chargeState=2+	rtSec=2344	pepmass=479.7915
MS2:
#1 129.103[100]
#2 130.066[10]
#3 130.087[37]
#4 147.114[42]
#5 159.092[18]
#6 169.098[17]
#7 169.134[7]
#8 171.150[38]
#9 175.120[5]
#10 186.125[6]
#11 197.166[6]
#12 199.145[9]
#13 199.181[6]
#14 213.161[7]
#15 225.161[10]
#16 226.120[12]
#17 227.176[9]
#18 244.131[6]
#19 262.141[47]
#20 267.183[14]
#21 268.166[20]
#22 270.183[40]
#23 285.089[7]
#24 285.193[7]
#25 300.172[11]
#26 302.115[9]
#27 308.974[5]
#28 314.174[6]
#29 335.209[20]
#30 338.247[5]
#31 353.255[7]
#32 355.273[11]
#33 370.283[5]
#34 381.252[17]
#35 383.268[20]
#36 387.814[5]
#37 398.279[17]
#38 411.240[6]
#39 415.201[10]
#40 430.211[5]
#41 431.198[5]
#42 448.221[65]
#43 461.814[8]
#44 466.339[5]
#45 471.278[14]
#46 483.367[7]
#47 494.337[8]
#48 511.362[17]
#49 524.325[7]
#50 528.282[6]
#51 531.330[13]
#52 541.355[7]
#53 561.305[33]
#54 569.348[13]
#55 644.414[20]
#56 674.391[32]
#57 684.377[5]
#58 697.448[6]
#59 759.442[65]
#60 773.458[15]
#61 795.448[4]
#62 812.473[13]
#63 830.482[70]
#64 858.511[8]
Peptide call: KGVLLWDK - near certain, 99%
Modifications: none
Theoretical neutral mass: 957.5648 Da
Precursor mass error: +3.9 ppm
Protein's organism: Homo sapiens
Measured neutral mass: 957.568 Da
Order taken from the database: none
Annotated peaks: 129.103 [y1-H2O+], 830.482 [y7+], 448.221 [y3+], 262.141 [y2+], 147.114 [y1+], 270.183 [int. GVL], 130.087 [y1-NH3+], 561.305 [y4+], 674.391 [y5+], 268.166 [b3-NH3+], 383.268 [int. GVLL], 159.092 [Imm-W], 381.252 [b4-NH3+], 511.362 [b5+], 398.279 [b4+], 169.098 [b2-NH3+], 773.458 [y6+], 471.278 [precursor-NH3++], 267.183 [b3-H2O+], 812.473 [b7+], 300.172 [int. LW], 415.201 [int. LWD], 302.115 [int. WD], 227.176 [int. LL], 494.337 [b5-NH3+], 285.193 [b3+], 483.367 [a5+], 213.161 [int. VL], 697.448 [b6+], 244.131 [y2-H2O+], 199.181 [int. LL-CO], 528.282 [int. LLWD], 186.125 [b2+], 430.211 [y3-H2O+], 370.283 [a4+], 431.198 [y3-NH3+], 795.448 [b7-NH3+]

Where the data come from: Sample organism: Homo sapiens. Precursor fragmentation: HCD.